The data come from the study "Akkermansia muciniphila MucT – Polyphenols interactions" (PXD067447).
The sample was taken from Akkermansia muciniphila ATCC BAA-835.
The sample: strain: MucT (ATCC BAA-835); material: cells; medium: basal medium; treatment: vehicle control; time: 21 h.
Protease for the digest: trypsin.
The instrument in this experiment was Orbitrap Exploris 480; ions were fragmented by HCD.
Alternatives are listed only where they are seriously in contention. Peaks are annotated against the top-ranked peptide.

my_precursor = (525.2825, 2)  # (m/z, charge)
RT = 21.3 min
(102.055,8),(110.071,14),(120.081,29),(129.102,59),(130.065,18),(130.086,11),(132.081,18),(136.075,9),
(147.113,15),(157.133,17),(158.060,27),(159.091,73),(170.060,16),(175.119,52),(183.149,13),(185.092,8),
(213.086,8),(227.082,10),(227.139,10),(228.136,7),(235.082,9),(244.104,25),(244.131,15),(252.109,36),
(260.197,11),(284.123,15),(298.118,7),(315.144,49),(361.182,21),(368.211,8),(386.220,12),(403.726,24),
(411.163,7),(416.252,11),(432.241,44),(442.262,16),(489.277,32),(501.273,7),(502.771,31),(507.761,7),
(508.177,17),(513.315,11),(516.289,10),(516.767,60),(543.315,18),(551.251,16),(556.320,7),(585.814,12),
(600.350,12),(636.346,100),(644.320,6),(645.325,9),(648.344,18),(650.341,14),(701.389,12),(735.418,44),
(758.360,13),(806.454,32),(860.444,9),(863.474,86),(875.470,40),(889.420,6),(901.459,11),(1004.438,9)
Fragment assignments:
* 120.081 = immonium F
* 159.091 = immonium W
* 175.119 = y1
* 315.144 = b3
* 361.182 = y3
* 368.211 = y6++
* 403.726 = y7++
* 432.241 = y8++
* 489.277 = y4
* 516.767 = parent-NH3++
* 636.346 = y5
* 735.418 = y6
* 806.454 = y7
* 863.474 = y8
Assignment: WGAVFKADR
Conf.: 99%
Other candidates: none in contention
PTMs: none
Chemical formula: C49H72N14O12
Precursor error: +4.8 ppm
Backbone bonds with an ion: 7 of 8
Neutral mass: 1048.550 Da
Stretches of unproven order: A7-D8